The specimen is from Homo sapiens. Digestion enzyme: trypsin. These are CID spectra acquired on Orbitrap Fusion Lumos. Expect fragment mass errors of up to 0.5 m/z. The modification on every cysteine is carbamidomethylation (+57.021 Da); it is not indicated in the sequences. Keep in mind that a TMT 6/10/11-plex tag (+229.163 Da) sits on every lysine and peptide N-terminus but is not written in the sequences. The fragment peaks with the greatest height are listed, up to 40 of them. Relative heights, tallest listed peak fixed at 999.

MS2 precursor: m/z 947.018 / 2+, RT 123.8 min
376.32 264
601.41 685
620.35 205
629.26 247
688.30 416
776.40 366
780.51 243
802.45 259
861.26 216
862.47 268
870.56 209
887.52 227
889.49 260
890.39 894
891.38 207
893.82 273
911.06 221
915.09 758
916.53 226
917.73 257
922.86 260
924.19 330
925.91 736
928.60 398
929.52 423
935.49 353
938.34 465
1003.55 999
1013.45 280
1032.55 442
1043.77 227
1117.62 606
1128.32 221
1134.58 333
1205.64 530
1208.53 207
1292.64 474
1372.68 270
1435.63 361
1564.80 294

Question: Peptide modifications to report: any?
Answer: No modification to report.

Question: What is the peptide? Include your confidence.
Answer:
  VEGNFNPFASPQK (confidence 99%)

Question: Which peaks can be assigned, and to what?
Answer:
1003.55,y7
890.39,b6
601.41,y3
1117.62,y8
1205.64,b9
1292.64,b10
938.34,prec-H2O++
688.30,y4
776.40,b5
1435.63,y11
1134.58,b8
1564.80,y12
1372.68,b11-NH3
862.47,a6
376.32,y1
889.49,y6-NH3
629.26,b4
891.38,b6 M+1

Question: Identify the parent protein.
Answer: Protein ILRUN (ILRUN, Q9H6K1), residues 206 to 218.

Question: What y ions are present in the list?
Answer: y1, y3, y4, y7, y8, y11 and y12.

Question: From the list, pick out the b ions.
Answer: b4, b5, b6, b8, b9 and b10.

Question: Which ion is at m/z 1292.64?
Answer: mz=1292.64; ion=b10; description=the first 10 residues (VEGNFNPFAS), charge 1+